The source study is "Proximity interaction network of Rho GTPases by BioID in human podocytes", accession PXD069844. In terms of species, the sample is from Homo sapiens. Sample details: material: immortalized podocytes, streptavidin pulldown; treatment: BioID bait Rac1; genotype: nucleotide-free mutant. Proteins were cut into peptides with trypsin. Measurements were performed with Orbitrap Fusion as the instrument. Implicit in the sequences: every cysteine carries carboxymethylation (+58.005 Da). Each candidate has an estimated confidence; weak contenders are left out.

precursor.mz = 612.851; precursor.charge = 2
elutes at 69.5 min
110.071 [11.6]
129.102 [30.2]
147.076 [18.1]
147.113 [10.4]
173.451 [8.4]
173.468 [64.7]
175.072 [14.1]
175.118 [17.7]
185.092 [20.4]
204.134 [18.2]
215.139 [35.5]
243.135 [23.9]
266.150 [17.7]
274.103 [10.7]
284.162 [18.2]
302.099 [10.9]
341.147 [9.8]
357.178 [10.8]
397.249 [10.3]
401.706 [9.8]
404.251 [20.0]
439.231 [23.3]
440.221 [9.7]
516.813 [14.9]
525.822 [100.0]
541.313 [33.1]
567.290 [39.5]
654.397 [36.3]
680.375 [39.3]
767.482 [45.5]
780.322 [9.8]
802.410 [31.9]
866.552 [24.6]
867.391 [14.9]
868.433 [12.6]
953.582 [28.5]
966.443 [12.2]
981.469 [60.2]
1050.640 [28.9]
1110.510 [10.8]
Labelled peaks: 147.113 is y(1), 204.134 is y(2), 404.251 is y(4), 541.313 is y(5), 654.397 is y(6), 767.482 is y(7), 866.552 is y(8), 953.582 is y(9), 1050.640 is y(10), 525.822 is y(10)++, 175.072 is b(2), 129.102 is y(1)-H2O, 516.813 is y(10)-H2O++, 341.147 is b(4)-H2O, 440.221 is b(5)-H2O, 147.076 is a(2), 185.092 is internal-SP, 266.150 is internal-PSV-H2O, 284.162 is internal-PSV, 397.249 is internal-PSVL, 110.071 is Imm-H
Candidate peptides:
- SSPSVLIHSLGK (confidence 99%)
Chemical formula: C54H93N15O17 | Explained intensity: 54% | Bond coverage: 9 of 11 | Source protein: Ankycorbin (RAI14, Q9P0K7) | Residues: 411-422 | Protein's organism: Homo sapiens | Measured neutral mass: 1223.687 Da